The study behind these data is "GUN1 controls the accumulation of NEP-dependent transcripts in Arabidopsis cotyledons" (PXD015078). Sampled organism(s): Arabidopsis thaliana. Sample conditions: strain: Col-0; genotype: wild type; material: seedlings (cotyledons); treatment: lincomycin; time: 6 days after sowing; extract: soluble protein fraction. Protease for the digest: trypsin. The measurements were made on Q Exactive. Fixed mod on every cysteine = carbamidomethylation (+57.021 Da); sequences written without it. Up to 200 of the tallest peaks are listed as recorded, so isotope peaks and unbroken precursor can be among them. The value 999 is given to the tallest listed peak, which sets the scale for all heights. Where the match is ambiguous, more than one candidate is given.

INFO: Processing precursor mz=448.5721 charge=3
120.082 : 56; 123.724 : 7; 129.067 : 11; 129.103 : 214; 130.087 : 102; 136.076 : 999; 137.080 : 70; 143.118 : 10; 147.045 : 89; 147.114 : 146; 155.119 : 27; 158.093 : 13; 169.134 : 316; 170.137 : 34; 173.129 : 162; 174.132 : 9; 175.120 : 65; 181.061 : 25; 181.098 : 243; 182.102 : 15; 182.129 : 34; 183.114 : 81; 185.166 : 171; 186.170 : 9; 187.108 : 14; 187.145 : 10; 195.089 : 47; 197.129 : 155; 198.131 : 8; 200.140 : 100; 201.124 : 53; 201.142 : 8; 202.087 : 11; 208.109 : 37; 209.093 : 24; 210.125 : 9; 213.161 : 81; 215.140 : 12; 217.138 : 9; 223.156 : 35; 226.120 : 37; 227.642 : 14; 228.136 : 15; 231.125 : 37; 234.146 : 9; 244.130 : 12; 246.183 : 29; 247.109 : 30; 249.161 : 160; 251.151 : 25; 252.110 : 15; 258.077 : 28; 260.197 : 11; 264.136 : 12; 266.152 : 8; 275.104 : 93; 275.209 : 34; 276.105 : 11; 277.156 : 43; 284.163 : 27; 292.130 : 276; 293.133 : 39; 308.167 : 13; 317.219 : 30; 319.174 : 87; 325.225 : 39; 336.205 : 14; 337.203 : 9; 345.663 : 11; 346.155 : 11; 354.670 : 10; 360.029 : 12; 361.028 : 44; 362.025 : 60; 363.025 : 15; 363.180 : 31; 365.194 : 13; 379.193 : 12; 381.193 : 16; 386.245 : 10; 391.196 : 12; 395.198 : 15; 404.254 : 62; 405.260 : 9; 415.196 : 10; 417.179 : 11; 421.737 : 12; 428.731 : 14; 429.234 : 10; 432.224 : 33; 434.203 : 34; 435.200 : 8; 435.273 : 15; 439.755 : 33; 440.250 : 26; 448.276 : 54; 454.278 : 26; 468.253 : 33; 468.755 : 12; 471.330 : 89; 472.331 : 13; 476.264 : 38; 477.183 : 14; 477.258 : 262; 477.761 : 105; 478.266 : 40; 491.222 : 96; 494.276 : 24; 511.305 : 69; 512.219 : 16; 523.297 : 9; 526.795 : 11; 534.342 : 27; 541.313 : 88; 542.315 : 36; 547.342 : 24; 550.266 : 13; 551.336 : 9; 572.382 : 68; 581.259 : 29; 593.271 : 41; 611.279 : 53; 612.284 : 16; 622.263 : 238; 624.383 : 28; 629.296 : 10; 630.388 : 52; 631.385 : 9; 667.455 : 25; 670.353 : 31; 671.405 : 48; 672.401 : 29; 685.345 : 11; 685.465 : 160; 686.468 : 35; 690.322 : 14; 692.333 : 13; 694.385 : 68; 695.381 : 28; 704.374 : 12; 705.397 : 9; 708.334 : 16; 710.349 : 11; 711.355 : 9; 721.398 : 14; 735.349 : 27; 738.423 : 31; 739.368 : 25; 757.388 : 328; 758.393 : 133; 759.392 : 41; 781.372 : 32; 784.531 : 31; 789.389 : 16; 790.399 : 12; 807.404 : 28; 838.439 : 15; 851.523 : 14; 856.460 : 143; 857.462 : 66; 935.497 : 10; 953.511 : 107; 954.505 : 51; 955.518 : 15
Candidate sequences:
  YQVPVSEHGTVK (prob. 99%)
Theoretical neutral mass: 1342.6881 Da; Matched intensity: 43%; Bond coverage: 9 of 11
Annotated peaks:
y1: 147.11
y2: 246.18
y4: 404.25
y5: 541.31
y6: 670.35
y7: 757.39
y7++: 379.19
y8: 856.46
y8++: 428.73
y9: 953.51
y9++: 477.26
y10++: 526.80
b2: 292.13
b3: 391.20
y1-H2O: 129.10
y1-NH3: 130.09
y4-H2O: 386.25
y5-H2O: 523.30
y7-H2O: 739.37
y8-H2O: 838.44
y9-H2O: 935.50
y9-H2O++: 468.25
b2-NH3: 275.10
a2: 264.14
int PVS-H2O: 266.15
int PVS: 284.16
int PVSEH: 550.27
imm(Y): 136.08
imm(Y) M+1: 137.08
b2-NH3 M+1: 276.11
b2 M+1: 293.13
y4 M+1: 405.26
y8++ M+1: 429.23
y9-H2O++ M+1: 468.76
y9++ M+1: 477.76
y9++ M+2: 478.27
y5 M+1: 542.32
y7 M+1: 758.39
y7 M+2: 759.39
y8 M+1: 857.46